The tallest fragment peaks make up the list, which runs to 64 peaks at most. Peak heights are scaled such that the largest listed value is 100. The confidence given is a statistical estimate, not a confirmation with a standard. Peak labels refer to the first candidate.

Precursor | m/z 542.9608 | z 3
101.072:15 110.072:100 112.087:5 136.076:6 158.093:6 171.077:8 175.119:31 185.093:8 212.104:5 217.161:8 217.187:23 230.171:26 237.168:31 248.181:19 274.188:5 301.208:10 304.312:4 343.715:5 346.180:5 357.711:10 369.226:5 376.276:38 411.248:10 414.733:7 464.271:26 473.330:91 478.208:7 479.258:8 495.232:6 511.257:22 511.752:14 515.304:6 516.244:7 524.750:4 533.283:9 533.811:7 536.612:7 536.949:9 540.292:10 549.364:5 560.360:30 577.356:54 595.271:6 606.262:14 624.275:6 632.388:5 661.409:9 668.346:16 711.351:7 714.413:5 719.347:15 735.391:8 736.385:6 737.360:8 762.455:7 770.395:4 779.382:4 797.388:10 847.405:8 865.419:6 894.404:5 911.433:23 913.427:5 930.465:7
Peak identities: 101.072 [imm(Q)]; 110.072 [imm(H)]; 185.093 [internal-SP]; 230.171 [tag ion]; 237.168 [y2²⁺]; 376.276 [y1]; 473.330 [y2]; 478.208 [b5-H2O]; 560.360 [y3]; 606.262 [b6-H2O]; 624.275 [b6]; 661.409 [y4]; 719.347 [b7-H2O]; 737.360 [b7]; 762.455 [y5]; 847.405 [b8-H2O]; 865.419 [b8]
Best candidate: EGATHQLQTTSPK[TMT6plex], 99%
Calculated mass: 1625.8576 Da; Mass error: +1.8 ppm; Matched intensity: 47%; Cleavages seen: 7 of 12

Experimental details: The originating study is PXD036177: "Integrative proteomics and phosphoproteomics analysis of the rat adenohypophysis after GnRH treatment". The sample originates from Rattus norvegicus. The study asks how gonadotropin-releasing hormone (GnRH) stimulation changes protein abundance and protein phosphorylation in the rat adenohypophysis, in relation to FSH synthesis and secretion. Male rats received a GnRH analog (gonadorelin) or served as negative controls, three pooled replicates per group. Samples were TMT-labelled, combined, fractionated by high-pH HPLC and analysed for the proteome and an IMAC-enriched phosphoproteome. Sample details: material: adenohypophysis; multiplexed conditions: negative control and GnRH (gonadorelin) treated. The proteins were cleaved with trypsin. Spectra were recorded on Q Exactive HF using HCD fragmentation.